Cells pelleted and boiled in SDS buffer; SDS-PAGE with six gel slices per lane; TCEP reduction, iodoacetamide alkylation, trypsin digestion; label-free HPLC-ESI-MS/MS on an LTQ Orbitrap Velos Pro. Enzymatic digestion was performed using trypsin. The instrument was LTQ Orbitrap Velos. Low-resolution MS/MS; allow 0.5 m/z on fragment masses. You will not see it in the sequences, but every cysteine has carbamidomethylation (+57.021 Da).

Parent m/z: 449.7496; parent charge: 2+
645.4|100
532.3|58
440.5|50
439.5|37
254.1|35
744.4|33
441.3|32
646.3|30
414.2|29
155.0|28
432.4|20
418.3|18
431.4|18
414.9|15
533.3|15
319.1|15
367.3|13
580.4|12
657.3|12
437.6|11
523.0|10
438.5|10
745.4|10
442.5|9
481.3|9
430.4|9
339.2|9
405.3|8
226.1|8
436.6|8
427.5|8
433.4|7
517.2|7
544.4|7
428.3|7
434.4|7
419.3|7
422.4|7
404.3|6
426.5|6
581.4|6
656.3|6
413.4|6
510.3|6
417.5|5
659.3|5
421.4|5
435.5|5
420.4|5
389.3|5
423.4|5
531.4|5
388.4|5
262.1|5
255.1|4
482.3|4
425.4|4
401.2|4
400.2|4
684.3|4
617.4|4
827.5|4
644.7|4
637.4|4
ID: no reliable match